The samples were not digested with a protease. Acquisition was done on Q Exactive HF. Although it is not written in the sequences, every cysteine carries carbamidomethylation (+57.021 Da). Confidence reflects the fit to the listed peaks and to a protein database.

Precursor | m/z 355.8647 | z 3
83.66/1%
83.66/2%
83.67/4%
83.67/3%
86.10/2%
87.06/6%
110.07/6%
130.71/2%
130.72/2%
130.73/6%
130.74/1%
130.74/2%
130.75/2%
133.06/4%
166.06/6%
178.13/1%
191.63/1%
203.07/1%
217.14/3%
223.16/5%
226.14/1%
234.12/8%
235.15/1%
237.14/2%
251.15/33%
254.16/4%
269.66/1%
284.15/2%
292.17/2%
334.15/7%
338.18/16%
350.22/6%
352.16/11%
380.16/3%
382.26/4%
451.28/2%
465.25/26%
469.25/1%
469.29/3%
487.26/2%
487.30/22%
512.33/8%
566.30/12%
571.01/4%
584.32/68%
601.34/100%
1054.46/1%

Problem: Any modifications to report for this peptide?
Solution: No, none.

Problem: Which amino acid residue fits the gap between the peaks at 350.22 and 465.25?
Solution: Gap of 115.03 observed, consistent with residue mass 115.03 for aspartate (D).

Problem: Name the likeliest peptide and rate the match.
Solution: LHVDPRKSN
Certainty: 0.95

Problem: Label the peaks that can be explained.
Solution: 86.10 immonium L/I | 87.06 immonium N | 110.07 immonium H | 133.06 y_1 | 203.07 y_2-NH3 | 223.16 a_2 | 237.14 HV internal | 251.15 b_2 | 254.16 PR internal | 292.17 y_5-H2O++ | 350.22 b_3 | 352.16 HVD internal | 382.26 PRK internal | 465.25 b_4 | 469.29 PRKS internal | 487.26 y_4-NH3 | 584.32 y_5-NH3 | 601.34 y_5

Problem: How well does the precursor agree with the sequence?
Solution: Computed m/z 355.8648, giving -0.4 ppm error.